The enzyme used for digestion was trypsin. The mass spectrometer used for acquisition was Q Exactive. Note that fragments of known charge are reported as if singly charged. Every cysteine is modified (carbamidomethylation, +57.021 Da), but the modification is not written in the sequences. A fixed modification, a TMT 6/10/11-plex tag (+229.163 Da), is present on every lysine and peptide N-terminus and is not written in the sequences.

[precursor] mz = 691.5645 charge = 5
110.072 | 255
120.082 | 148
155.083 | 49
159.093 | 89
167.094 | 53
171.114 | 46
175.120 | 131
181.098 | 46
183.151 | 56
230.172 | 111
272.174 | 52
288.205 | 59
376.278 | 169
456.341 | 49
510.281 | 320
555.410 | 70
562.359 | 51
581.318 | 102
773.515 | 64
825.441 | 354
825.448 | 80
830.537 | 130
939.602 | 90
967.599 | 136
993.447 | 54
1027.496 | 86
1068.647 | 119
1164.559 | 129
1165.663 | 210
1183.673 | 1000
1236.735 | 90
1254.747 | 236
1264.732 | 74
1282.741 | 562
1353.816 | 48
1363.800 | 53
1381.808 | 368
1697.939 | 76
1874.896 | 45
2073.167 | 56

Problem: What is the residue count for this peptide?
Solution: Number of residues: 29.

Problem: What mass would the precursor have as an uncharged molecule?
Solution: Mass (neutral) 3452.786 Da, computed as (m/z − 1.00728) × 5.

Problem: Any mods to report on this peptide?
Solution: Modifications to report: none.

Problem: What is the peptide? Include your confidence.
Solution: LLVFAGHTDVVPTGPLEQWHSDPFAPTHR [0.99]

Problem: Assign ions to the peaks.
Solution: 110.072 [imm H] | 120.082 [imm F] | 155.083 [int. GP] | 159.093 [imm W] | 175.120 [y1] | 230.172 [intact tag] | 456.341 [b2] | 510.281 [y4] | 555.410 [b3] | 581.318 [y5] | 773.515 [b5] | 825.441 [y7] | 830.537 [b6] | 939.602 [a7] | 967.599 [b7] | 1027.496 [y9] | 1068.647 [b8] | 1164.559 [y10] | 1165.663 [b9-H2O] | 1183.673 [b9] | 1254.747 [a10] | 1264.732 [b10-H2O] | 1282.741 [b10] | 1353.816 [a11] | 1363.800 [b11-H2O] | 1381.808 [b11] | 1874.896 [y16]

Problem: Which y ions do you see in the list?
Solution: y1, y4, y5, y7, y9, y10 and y16.

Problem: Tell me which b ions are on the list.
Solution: b2, b3, b5, b6, b7, b8, b9, b10 and b11.

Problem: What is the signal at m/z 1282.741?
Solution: That peak, m/z 1282.741, is b10: the first 10 residues (LLVFAGHTDV), charge 1+.

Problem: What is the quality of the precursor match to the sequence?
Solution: The calculated value is m/z 691.5639, and the resulting error is +0.8 ppm.